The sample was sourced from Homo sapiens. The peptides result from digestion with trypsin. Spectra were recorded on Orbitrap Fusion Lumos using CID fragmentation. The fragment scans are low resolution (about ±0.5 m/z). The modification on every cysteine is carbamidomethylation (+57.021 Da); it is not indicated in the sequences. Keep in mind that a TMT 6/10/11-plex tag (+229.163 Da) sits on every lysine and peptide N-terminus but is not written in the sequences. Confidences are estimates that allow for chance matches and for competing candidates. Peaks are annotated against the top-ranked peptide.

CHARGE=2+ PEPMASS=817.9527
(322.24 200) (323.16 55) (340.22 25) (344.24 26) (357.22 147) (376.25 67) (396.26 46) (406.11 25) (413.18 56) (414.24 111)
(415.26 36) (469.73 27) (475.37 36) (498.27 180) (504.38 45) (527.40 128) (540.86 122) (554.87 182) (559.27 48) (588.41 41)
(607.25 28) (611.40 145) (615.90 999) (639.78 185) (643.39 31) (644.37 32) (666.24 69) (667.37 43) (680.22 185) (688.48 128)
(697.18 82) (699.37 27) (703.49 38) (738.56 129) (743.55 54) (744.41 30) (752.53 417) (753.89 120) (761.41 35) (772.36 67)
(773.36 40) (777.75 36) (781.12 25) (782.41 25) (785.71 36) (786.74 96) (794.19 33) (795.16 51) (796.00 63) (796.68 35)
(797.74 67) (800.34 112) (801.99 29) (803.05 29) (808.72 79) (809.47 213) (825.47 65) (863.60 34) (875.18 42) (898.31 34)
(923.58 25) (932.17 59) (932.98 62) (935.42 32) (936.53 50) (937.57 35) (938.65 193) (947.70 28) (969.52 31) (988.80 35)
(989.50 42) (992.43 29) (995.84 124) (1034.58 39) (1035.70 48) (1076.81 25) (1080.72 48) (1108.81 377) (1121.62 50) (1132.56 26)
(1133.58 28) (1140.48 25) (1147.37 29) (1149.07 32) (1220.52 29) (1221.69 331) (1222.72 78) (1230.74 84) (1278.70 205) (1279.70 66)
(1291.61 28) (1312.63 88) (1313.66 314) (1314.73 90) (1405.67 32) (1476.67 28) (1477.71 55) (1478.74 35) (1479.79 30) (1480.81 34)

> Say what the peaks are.
340.22 y3-NH3
357.22 y3
396.26 y4-H2O
414.24 y4
415.26 y4 isotope
498.27 b7++
527.40 y5
554.87 b8++
559.27 b3
611.40 b9++
688.48 b4
752.53 b12++
825.47 b5
938.65 b6
947.70 y9
1076.81 y10
1108.81 b8
1221.69 b9
1222.72 b9 isotope
1278.70 b10
1279.70 b10 isotope

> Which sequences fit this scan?
#1 AEEEHLGILGPQL (0.99)

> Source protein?
Ceruloplasmin (CP, P00450), residues 800 to 812.